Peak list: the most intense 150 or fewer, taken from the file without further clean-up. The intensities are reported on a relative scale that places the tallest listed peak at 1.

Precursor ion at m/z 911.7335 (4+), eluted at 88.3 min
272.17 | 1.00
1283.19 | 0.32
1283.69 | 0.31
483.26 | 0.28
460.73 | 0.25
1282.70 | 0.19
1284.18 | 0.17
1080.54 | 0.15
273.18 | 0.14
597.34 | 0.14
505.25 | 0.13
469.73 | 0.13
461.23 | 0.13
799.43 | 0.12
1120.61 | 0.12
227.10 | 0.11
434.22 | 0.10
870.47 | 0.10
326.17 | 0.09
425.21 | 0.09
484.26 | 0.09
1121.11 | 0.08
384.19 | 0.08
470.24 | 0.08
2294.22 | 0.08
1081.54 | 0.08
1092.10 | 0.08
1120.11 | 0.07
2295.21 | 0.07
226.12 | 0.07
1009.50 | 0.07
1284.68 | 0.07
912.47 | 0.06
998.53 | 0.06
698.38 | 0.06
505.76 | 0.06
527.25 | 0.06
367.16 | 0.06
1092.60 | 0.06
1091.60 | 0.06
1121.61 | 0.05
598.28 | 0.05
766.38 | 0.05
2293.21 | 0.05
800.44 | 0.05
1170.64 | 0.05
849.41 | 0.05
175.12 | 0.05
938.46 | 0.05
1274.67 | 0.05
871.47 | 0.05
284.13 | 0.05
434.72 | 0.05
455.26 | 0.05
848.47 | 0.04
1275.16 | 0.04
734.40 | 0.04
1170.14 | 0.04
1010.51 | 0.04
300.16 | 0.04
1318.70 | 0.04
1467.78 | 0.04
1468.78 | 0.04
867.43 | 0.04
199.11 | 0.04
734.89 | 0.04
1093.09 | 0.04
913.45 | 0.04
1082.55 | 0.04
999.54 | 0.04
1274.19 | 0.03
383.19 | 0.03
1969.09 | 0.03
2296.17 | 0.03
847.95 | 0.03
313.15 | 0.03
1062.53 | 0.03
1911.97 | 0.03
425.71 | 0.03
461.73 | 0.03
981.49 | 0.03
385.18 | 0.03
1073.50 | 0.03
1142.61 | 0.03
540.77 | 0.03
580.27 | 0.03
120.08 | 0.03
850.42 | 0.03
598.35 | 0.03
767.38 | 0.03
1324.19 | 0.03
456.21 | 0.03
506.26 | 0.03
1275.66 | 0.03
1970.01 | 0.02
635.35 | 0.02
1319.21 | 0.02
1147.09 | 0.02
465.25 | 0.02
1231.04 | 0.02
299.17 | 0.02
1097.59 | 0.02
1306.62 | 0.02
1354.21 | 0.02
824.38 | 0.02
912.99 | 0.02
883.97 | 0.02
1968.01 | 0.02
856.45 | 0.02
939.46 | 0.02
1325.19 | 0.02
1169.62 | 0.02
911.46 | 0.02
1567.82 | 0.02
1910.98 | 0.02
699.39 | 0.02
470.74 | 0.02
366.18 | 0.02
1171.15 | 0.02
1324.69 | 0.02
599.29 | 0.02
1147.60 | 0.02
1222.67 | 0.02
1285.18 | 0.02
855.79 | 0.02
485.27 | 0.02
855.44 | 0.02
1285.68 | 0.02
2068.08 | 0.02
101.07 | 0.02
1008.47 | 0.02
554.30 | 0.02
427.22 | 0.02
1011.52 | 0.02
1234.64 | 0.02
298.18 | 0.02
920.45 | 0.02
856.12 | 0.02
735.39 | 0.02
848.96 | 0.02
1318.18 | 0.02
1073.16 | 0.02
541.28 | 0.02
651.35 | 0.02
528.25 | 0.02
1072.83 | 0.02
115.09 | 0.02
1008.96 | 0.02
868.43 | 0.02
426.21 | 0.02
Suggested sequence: PQSAVPADTAAAPEVGPVLRPLYMDVQATTPLDPR
Certainty: 99%
Could also be: none
Precursor error: +9.1 ppm
Share of listed intensity explained: 65%
Neutral mass: 3642.905 Da
Peak assignments: Imm-Q at 101.07; y1 at 175.12; internal TP at 199.11; b2 at 226.12; internal PE at 227.10; y2 at 272.17; y2 M+1 at 273.18; internal PAD at 284.13; y5²⁺ at 299.17; internal TTP at 300.16; b3 at 313.15; internal PEV at 326.17; b4-H2O at 366.18; b4-NH3 at 367.16; internal VPAD at 383.19; b4 at 384.19; internal PADT at 385.18; y8-NH3²⁺ at 427.22; a5 at 455.26; internal PADTA at 456.21; b5-H2O at 465.25; b5 at 483.26; b5 M+1 at 484.26; b5 M+2 at 485.27; internal PLYM at 505.25; internal PLYM M+1 at 506.26; internal PADTAA at 527.25; internal PADTAA M+1 at 528.25; y5 at 597.34; b7 at 651.35; y6 at 698.38; y6 M+1 at 699.39; b8 at 766.38; y7 at 799.43; y7 M+1 at 800.44; b9-H2O at 849.41; b9-H2O M+1 at 850.42; b9 at 867.43; b9 M+1 at 868.43; y8 at 870.47; y8 M+1 at 871.47; b10-H2O at 920.45; b10 at 938.46; b10 M+1 at 939.46; y9 at 998.53; y9 M+1 at 999.54; b11 at 1009.50; b11 M+1 at 1010.51; b11 M+2 at 1011.52; b12-H2O at 1062.53; b12 at 1080.54; b12 M+1 at 1081.54; b12 M+2 at 1082.55; y19²⁺ at 1091.60; y19²⁺ M+1 at 1092.10; y19²⁺ M+2 at 1092.60; y10 at 1097.59; y20²⁺ at 1120.11; y20²⁺ M+1 at 1120.61; y20²⁺ M+2 at 1121.11; y20²⁺ M+3 at 1121.61; b23-NH3²⁺ at 1142.61; y23-NH3²⁺ at 1274.19; y23²⁺ at 1282.70; y23²⁺ M+1 at 1283.19; y23²⁺ M+2 at 1283.69; y23²⁺ M+3 at 1284.18; b14 at 1306.62; y18-NH3 at 2068.08

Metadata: Origin (species): Homo sapiens. The sample: extract: whole proteome; method: triplex SILAC (light/medium/heavy), basic reversed-phase fractionation, Q Exactive; silac mix: light DMSO, medium lenalidomide 1 uM, heavy lenalidomide 10 uM; fraction: 16. Fragmentation = HCD.